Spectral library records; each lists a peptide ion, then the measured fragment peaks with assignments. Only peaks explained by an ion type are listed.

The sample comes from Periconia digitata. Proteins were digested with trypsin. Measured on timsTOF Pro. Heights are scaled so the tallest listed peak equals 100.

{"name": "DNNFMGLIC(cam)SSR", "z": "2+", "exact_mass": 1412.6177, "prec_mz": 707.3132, "msms": [[1070.51, 30, "y9"], [923.43, 55, "y8"], [792.40, 100, "y7"], [735.37, 11, "y6"], [622.29, 23, "y5"], [509.21, 26, "y4"], [491.18, 20, "b4"], [327.09, 3, "b3-NH3"]]}
ID confidence: confident

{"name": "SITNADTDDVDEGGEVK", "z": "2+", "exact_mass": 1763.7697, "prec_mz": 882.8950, "msms": [[1564.67, 8, "y15"], [1546.63, 36, "y15-H2O"], [1278.53, 50, "y12"], [1276.50, 7, "b12"], [1163.49, 28, "y11"], [1062.45, 29, "y10"], [947.41, 14, "y9"], [916.35, 10, "b9-NH3"], [800.33, 12, "b8-H2O"], [782.83, 100, "y15^2"], [774.32, 10, "y15-NH3^2"], [733.33, 61, "y7"], [703.33, 10, "b7"], [686.29, 11, "b7-NH3"], [666.28, 10, "y13-H2O^2"], [618.30, 9, "y6"], [489.26, 39, "y5"], [487.24, 32, "b5"], [469.23, 12, "b5-H2O"]]}
ID confidence: probable

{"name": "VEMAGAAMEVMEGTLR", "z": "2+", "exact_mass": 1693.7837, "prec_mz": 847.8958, "msms": [[1694.78, 100, "parent"], [1466.67, 30, "y14"], [1335.64, 15, "y13"], [1264.59, 22, "y12"], [1207.58, 5, "y11"], [1136.54, 26, "y10"], [1120.47, 3, "b11"], [1065.50, 40, "y9"], [989.44, 17, "b10"], [934.46, 30, "y8"], [805.42, 22, "y7"], [761.33, 7, "b8"], [706.35, 24, "y6"], [630.28, 27, "b7"], [602.29, 4, "a7"], [559.25, 8, "b6"], [446.27, 10, "y4"], [431.19, 11, "b4"], [271.14, 3, "AGAA internal"], [229.12, 1, "b2"]]}
ID confidence: confident

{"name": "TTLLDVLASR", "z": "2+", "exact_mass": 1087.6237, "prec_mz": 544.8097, "msms": [[987.59, 5, "y9"], [886.53, 48, "y8"], [773.45, 100, "y7"], [660.36, 94, "y6"], [535.81, 2, "parent-H2O^2"], [429.27, 5, "b4"], [333.18, 4, "y3"]]}
ID confidence: confident